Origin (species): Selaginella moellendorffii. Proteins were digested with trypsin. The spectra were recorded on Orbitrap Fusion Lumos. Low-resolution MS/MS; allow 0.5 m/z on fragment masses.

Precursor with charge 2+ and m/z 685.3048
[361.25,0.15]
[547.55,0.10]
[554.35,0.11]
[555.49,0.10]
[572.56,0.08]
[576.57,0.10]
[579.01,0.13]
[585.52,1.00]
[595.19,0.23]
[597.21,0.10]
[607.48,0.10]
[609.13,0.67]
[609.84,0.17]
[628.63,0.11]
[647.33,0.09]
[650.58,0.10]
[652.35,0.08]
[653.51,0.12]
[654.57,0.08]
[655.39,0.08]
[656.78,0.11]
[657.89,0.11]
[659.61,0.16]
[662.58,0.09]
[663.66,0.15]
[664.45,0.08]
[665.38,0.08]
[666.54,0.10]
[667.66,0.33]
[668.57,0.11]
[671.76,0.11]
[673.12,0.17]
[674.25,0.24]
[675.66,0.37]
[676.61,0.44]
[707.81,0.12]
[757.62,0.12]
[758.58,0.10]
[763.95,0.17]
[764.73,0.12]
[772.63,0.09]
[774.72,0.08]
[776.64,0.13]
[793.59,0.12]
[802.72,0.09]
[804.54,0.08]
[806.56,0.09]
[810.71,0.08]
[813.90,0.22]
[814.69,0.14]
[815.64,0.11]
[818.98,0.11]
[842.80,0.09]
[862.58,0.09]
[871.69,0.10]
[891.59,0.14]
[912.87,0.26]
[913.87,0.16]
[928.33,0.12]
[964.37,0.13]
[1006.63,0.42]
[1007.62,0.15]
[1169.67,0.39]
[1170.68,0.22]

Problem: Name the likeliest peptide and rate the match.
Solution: SLYDDNDWSVR
Estimated probability: 0.99

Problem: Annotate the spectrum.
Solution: 361.25 is y_3, 547.55 is y_4, 585.52 is y_9^2, 662.58 is y_5, 676.61 is precursor-18^2, 776.64 is y_6, 891.59 is y_7, 1006.63 is y_8, 1007.62 is y_8+i, 1169.67 is y_9, 1170.68 is y_9+i

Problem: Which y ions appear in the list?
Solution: y3, y4, y5, y6, y7, y8 and y9.